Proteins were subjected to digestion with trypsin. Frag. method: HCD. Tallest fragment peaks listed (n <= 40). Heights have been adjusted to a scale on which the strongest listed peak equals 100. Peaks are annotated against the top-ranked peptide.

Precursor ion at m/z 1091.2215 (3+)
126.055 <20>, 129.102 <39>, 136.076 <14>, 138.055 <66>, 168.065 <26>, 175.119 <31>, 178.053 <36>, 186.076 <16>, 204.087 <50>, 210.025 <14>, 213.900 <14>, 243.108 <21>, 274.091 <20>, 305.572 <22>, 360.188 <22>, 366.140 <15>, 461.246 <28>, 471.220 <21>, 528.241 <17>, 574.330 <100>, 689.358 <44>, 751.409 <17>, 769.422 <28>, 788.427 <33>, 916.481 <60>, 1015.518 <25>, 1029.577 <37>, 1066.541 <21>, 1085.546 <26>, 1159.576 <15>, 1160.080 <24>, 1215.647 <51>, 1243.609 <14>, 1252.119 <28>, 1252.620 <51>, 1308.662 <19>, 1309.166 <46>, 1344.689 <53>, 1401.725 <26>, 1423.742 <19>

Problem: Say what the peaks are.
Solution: 574.330 [y5], 916.481 [y8], 1344.689 [y11], 1215.647 [y10], 1252.620 [y22^2 M+1], 1309.166 [y23^2 M+1], 689.358 [y6], 1029.577 [y9], 788.427 [y7], 175.119 [y1], 769.422 [b7], 461.246 [y4], 1252.119 [y22^2], 1085.546 [prec-NH3^3], 1160.080 [y20^2 M+1], 243.108 [internal-NQ], 1066.541 [y19^2], 471.220 [b4], 1308.662 [y23^2], 751.409 [b7-H2O], 528.241 [b5], 1159.576 [y20^2], 1243.609 [y22-NH3^2]

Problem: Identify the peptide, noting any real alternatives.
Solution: LDNQGKINAWTAQSNSAKEWLQVDLGTQR
Est. probability: 0.99

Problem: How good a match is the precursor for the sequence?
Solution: The deviation from the calculated m/z of 1091.2200 is +1.4 ppm.